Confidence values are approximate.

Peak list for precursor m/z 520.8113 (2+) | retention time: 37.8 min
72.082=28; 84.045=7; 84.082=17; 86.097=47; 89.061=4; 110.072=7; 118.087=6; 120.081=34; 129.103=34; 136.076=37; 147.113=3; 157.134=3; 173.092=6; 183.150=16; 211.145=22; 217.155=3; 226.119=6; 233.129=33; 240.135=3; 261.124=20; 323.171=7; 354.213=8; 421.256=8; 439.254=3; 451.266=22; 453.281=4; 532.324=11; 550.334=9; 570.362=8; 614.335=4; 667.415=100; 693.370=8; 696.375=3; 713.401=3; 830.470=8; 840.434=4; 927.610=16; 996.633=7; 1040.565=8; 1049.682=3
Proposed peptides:
1. LPYPPQKVV | high
Formula: C51H81N11O12 | Theoretical neutral mass: 1039.6066 Da | Intensity explained: 69% | Cleavages seen: 6 of 8 | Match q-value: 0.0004 | Protein: Capping protein-inhibiting regulator of actin dynamics (CRACD, Q6ZU35) | Protein positions: 803-811 | Taxon: Homo sapiens | Neutral mass: 1039.608 Da | Stretches of unproven order: L1-P2, P5-Q6
Peak labels:
72.082: immonium V
84.045: immonium Q-NH3
84.082: immonium K-NH3
86.097: immonium L/I
118.087: y1
136.076: immonium Y
183.150: a2
211.145: b2
217.155: y2
226.119: internal PQ
233.129: internal PY-CO
261.124: internal PY
323.171: internal PPQ
354.213: internal PQK
451.266: internal PPQK
453.281: internal PQKV
550.334: internal PPQKV
570.362: y5
667.415: y6
696.375: b6

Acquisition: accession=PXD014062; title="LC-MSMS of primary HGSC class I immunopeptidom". Species sampled: Homo sapiens. Sample conditions: material: ovarian tumor tissue; clinical group: high-grade serous ovarian carcinoma; extract: MHC class I immunoprecipitated peptides (W6/32). The peptides under study were measured in the absence of a protease digestion step. The peptides were measured on Q Exactive HF.